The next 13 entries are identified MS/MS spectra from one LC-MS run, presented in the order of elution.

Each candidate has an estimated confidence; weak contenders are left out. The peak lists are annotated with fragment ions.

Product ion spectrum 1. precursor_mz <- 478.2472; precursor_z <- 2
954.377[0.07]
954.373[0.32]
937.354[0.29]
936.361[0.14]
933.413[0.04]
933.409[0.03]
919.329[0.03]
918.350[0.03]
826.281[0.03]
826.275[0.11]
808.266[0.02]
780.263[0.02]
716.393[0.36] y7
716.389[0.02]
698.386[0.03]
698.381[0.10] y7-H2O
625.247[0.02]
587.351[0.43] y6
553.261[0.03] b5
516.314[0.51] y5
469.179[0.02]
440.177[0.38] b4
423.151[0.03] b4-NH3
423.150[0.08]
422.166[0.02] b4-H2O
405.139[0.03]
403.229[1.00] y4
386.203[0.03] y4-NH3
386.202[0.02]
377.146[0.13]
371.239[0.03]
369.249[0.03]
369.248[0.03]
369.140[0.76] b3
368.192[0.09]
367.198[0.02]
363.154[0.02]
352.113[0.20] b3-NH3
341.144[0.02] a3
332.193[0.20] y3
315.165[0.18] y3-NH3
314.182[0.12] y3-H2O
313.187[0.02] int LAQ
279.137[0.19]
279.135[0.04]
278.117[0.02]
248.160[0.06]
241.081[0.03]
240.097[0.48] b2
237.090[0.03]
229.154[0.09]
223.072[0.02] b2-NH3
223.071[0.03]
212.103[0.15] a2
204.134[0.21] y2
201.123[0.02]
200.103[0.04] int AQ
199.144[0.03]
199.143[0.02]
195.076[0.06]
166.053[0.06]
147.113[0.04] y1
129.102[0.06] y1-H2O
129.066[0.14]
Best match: (-17.03)-QQEALAQGK (confidence 0.99)
Calculated monoisotopic mass: 954.4771 Da
Mass error: +2.9 ppm
Neutral mass: 954.480 Da

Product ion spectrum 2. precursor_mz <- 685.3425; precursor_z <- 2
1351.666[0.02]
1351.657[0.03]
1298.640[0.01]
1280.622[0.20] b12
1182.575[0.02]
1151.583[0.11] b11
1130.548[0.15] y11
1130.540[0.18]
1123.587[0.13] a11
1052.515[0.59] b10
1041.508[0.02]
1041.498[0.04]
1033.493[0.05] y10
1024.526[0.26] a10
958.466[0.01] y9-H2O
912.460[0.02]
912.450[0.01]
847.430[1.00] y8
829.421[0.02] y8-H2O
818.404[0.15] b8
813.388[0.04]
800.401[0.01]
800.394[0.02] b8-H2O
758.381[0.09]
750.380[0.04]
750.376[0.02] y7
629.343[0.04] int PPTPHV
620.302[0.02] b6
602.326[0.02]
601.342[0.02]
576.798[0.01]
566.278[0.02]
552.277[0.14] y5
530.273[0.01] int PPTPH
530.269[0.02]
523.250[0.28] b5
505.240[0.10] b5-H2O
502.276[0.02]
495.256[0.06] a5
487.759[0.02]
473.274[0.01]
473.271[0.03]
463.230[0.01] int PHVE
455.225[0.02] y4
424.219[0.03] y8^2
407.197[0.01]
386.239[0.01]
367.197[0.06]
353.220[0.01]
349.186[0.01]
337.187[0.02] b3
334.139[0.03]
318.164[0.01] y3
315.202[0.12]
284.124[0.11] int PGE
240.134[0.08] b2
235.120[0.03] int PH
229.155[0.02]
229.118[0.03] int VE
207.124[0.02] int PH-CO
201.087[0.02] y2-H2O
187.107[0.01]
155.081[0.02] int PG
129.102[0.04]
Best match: (-17.03)-QKPGEPPTPHVEA (confidence 0.99)
Calculated monoisotopic mass: 1368.6674 Da
Mass error: +2.2 ppm
Protein's organism: Schaalia odontolytica
Neutral mass: 1368.670 Da

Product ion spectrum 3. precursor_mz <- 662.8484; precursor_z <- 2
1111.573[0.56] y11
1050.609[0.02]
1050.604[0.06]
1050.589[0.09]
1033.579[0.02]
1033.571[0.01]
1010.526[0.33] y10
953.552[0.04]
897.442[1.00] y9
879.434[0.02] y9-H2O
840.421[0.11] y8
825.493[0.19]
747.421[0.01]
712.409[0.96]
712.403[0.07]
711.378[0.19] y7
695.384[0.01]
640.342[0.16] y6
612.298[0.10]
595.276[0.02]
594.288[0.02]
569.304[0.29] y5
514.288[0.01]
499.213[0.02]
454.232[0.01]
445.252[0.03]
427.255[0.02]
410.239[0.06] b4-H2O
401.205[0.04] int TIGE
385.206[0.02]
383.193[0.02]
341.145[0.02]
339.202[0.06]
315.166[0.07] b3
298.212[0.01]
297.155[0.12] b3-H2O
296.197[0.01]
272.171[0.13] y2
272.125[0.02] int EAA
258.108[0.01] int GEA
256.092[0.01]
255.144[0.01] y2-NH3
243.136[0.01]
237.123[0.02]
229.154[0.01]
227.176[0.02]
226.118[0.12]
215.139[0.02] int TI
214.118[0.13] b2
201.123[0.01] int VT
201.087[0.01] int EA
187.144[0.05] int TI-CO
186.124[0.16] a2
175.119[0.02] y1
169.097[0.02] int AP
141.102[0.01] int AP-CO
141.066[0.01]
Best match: NVTIGEAAPAEPR (confidence 0.99)
Calculated monoisotopic mass: 1323.6783 Da
Mass error: +3.0 ppm
Protein's organism: Schaalia odontolytica
Neutral mass: 1323.682 Da

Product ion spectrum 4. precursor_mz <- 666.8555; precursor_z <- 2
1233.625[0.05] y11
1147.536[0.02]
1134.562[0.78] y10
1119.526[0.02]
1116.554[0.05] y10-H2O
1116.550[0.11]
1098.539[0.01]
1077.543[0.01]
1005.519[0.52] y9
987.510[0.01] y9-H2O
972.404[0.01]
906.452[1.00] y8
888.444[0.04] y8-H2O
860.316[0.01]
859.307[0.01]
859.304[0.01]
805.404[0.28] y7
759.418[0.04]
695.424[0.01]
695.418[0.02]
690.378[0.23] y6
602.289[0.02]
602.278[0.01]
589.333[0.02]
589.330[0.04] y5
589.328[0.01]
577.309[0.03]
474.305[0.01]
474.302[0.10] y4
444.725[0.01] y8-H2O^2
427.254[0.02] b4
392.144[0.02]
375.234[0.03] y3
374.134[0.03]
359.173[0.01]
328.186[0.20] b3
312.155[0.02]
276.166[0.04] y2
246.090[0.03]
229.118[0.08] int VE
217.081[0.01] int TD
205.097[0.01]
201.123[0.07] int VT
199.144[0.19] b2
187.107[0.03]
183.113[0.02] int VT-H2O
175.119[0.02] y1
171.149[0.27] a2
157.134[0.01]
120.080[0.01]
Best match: VVEVTDTDVVTR (confidence 0.99)
Calculated monoisotopic mass: 1331.6933 Da
Mass error: +2.4 ppm
Neutral mass: 1331.696 Da

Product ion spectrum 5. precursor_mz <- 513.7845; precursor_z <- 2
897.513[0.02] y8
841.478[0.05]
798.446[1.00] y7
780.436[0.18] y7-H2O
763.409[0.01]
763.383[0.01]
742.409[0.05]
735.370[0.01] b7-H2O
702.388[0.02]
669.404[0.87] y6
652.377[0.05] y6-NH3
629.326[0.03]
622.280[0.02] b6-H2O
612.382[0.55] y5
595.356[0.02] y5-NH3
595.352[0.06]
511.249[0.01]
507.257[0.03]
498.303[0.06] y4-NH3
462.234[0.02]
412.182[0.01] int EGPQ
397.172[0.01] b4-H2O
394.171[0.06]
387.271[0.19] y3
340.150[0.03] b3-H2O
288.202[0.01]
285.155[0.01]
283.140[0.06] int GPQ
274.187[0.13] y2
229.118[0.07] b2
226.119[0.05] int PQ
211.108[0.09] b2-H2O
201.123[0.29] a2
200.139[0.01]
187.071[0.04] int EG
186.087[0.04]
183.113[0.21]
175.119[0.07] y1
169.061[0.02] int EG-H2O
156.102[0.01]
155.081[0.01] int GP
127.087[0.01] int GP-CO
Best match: EVEGPQLVR (confidence 0.99)
Calculated monoisotopic mass: 1025.5506 Da
Mass error: +3.8 ppm
Neutral mass: 1025.554 Da

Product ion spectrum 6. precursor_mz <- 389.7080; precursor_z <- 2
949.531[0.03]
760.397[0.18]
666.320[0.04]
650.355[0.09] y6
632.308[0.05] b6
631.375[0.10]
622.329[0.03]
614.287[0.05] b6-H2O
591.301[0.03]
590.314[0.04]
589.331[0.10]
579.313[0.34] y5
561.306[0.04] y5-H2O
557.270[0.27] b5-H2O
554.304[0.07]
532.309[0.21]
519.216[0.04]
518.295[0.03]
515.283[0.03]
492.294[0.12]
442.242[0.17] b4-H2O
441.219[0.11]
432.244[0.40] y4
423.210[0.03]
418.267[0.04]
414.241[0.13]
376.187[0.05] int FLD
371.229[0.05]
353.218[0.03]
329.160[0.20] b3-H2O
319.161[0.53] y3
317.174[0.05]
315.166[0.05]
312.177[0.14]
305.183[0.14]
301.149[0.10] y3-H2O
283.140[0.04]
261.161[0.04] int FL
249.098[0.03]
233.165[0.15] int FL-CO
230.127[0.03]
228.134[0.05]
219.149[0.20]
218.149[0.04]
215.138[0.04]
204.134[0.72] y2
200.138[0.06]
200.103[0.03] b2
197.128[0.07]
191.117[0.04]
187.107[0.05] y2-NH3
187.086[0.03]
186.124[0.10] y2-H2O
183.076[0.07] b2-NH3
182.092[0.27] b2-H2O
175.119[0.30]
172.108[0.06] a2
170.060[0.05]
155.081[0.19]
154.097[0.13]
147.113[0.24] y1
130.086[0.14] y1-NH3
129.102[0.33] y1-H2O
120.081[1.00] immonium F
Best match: QAFLDGK (confidence 0.99)
Calculated monoisotopic mass: 777.4021 Da
Mass error: -0.8 ppm
Neutral mass: 777.401 Da

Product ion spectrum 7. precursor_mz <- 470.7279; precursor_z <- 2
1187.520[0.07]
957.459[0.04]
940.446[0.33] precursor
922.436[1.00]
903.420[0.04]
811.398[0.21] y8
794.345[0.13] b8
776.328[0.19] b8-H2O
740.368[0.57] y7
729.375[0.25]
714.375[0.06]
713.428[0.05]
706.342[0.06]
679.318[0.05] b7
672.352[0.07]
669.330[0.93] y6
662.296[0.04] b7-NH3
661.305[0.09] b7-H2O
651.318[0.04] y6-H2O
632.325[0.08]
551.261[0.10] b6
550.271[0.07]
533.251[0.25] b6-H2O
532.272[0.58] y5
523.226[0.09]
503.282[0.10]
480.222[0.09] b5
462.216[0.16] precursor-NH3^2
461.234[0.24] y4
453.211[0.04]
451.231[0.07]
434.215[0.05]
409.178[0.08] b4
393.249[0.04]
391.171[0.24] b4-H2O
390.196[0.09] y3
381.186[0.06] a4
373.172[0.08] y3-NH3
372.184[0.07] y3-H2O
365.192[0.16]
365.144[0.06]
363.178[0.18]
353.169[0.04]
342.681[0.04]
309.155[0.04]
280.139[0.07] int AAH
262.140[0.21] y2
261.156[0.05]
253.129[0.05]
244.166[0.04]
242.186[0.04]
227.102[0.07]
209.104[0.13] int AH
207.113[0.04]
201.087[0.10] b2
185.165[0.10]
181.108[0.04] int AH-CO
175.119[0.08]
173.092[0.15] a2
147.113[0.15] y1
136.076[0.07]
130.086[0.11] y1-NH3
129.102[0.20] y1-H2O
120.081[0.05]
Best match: EAAHAAQDK (confidence 0.99)
Calculated monoisotopic mass: 939.4410 Da
Mass error: +0.3 ppm
Protein's organism: Schaalia odontolytica
Neutral mass: 939.441 Da

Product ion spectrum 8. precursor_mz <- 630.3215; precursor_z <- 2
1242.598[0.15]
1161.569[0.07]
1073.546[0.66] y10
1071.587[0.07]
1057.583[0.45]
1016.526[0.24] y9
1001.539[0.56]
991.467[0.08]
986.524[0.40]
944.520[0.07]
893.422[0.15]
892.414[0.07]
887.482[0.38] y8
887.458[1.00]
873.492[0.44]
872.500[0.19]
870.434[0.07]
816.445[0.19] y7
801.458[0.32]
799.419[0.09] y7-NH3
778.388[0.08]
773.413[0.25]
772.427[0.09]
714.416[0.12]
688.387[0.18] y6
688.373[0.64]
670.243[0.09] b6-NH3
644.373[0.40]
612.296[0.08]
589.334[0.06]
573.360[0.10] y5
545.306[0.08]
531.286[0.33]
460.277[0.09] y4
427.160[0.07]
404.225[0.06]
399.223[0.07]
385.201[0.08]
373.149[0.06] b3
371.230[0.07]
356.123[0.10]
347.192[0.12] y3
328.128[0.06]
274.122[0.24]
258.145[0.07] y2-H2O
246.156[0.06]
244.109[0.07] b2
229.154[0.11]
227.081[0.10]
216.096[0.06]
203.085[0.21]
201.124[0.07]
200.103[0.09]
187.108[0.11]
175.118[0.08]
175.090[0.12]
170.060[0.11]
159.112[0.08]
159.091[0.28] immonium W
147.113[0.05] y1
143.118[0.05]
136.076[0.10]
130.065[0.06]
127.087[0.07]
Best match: WGEAQDLLAEK (confidence 0.90)
Calculated monoisotopic mass: 1258.6194 Da
Mass error: +7.2 ppm
Neutral mass: 1258.628 Da

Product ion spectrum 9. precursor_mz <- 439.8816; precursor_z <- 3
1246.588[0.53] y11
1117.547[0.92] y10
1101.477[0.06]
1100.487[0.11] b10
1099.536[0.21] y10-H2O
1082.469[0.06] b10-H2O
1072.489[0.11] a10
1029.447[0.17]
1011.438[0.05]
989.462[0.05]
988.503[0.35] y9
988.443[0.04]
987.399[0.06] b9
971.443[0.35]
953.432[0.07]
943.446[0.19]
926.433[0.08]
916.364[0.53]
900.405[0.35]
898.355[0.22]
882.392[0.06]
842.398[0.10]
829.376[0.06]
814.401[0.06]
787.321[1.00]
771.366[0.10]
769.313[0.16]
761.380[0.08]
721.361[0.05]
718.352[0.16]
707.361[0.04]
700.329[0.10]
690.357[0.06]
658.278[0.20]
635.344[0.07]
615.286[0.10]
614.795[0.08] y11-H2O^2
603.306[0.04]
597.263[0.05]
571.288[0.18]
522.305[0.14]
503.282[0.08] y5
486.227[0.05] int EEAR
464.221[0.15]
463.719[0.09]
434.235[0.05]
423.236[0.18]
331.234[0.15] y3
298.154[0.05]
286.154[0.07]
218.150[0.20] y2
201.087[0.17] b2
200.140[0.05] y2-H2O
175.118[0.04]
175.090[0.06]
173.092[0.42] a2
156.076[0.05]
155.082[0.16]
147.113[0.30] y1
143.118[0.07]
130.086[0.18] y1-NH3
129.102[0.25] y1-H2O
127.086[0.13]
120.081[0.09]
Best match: AEEAREEGDLAK (confidence 0.99)
Calculated monoisotopic mass: 1316.6208 Da
Mass error: +1.6 ppm
Neutral mass: 1316.623 Da

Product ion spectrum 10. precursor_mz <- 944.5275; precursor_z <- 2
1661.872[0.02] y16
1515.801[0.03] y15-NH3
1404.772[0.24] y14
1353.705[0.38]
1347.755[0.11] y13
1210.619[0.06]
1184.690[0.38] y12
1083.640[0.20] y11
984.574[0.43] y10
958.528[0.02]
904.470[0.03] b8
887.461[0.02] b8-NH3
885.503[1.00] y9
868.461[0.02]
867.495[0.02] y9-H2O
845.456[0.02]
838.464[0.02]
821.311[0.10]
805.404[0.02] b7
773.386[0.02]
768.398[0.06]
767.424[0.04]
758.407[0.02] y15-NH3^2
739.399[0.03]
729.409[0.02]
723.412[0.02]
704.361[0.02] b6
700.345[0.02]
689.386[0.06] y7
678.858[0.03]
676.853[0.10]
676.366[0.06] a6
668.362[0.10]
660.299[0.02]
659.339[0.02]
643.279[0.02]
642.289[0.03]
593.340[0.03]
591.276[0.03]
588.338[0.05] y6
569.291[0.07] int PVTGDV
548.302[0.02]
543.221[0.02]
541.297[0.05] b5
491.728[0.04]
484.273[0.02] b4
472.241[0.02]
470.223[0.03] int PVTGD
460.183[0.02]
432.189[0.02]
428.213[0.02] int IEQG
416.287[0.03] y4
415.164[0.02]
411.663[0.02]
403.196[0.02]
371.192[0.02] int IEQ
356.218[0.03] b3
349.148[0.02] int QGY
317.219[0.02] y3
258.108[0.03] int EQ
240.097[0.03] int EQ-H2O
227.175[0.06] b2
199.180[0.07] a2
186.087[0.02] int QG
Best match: LIEQGYTVVPVTGDVVAK (confidence 0.99)
Calculated monoisotopic mass: 1887.0353 Da
Mass error: +2.7 ppm
Neutral mass: 1887.040 Da

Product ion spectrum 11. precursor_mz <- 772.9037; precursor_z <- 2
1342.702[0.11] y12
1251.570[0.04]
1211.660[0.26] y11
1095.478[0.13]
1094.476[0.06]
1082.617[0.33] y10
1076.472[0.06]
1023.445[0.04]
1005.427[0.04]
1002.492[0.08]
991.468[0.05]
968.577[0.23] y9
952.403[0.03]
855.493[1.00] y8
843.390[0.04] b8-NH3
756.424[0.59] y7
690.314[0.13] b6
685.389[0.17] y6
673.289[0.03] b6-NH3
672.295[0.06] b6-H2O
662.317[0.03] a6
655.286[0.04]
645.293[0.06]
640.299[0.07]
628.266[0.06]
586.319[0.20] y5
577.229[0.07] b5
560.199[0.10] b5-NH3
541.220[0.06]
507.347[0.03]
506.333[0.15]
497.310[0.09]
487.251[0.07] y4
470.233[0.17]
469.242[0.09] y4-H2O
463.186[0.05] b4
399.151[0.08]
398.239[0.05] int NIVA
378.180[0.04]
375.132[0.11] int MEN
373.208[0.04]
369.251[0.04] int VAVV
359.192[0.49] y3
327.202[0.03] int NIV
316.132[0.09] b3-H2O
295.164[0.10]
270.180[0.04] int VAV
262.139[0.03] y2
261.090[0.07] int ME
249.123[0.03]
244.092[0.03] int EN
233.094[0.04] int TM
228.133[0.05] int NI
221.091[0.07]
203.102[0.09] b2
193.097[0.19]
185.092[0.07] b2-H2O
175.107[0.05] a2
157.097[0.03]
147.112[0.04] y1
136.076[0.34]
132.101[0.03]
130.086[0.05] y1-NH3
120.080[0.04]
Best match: TTMENIVAVVQPDK (confidence 0.99)
Calculated monoisotopic mass: 1543.7916 Da
Mass error: +0.8 ppm
Protein's organism: Schaalia odontolytica
Neutral mass: 1543.793 Da

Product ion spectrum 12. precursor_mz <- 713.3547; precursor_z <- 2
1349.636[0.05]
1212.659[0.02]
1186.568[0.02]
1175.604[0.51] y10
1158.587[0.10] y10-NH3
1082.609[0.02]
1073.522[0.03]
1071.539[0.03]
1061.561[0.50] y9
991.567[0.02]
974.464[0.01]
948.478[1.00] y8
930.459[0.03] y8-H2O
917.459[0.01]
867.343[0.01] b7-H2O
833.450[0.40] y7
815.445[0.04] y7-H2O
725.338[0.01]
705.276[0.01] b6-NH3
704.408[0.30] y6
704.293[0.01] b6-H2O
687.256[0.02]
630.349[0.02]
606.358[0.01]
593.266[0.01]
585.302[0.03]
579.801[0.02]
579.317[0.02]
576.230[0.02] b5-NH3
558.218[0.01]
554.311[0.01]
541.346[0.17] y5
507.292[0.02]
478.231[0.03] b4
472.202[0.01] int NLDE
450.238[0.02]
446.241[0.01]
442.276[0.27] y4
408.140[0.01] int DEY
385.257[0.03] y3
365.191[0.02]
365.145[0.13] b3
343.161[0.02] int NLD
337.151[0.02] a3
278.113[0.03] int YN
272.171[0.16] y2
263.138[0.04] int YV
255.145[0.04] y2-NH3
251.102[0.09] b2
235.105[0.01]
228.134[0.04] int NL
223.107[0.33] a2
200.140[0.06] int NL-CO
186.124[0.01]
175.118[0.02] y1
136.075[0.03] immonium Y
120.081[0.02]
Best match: SYNLDEYVGLPR (confidence 0.99)
Calculated monoisotopic mass: 1424.6936 Da
Mass error: +0.9 ppm
Protein's organism: Schaalia odontolytica
Neutral mass: 1424.695 Da

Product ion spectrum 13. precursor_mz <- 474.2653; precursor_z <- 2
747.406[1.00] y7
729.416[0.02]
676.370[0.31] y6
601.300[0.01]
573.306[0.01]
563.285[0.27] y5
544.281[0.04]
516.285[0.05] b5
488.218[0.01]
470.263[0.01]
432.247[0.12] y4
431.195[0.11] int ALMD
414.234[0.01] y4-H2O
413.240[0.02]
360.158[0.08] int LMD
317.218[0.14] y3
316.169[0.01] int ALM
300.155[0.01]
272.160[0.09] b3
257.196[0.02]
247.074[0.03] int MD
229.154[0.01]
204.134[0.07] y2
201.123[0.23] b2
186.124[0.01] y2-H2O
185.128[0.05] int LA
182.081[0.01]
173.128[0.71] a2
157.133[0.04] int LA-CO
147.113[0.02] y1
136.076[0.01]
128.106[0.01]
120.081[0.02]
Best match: SLALMDLGK (confidence 0.99)
Calculated monoisotopic mass: 946.5158 Da
Mass error: +0.3 ppm
Protein's organism: Schaalia odontolytica
Neutral mass: 946.516 Da

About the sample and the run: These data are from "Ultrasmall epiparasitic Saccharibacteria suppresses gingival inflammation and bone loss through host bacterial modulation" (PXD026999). Sample origin: Schaalia odontolytica. The study asks how association with the ultrasmall epibiont Saccharibacteria (TM7) changes its host bacterium Schaalia odontolytica XH001 and its ability to induce periodontal inflammation. Cell wall proteomes of XH001 cultures with and without the TM7 epibiont (5 biological replicates each) were compared by nanoLC-MS/MS. Conditions of this sample: material: cell wall; medium: brain heart infusion (BHI) broth; time: 24 h growth; extract: mutanolysin-released cell wall proteins. For digestion, trypsin was used. The measurements were made on Orbitrap Fusion.